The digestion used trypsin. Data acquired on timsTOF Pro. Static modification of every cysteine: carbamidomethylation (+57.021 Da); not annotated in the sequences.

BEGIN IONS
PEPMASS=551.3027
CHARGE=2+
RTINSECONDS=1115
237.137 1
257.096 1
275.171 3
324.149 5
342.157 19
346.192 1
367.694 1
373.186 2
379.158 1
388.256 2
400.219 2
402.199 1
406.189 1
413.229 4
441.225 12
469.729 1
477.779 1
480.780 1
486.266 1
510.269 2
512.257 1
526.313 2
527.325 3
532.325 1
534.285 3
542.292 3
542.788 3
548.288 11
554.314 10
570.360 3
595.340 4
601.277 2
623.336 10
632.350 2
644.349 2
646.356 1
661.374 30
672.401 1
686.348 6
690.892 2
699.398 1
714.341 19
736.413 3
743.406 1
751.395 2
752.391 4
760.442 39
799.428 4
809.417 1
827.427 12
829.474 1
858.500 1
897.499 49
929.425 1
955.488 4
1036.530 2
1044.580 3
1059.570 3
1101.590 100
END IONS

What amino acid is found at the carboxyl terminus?
Residue: lysine (K).

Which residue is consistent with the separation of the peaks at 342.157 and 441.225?
Taking the difference yields 99.068, in agreement with valine (V), residue mass 99.068.

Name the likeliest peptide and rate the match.
GFHVLCIQK (firm, 99%)

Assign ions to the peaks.
1101.59 parent
897.50 y7
760.44 y6
661.37 y5
342.16 b3
714.34 b6
441.23 b4
827.43 b7
548.29 y4
554.31 b5
686.35 a6
324.15 b3-H2O
955.49 b8
413.23 a4
799.43 a7
1044.58 y8
275.17 y2
542.79 parent-NH3++
542.29 parent-H2O++
388.26 y3
644.35 y5-NH3
526.31 a5
743.41 y6-NH3
469.73 b8-NH3++
809.42 b7-H2O
237.14 internal HV

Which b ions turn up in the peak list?
b3, b4, b5, b6, b7 and b8.

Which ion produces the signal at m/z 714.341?
Assignment for m/z 714.341: b6, i.e. the first 6 residues (GFHVLC), charge 1+.

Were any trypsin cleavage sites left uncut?
No missed cleavages.

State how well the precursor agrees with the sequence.
Calc. m/z 551.2973, error +9.8 ppm.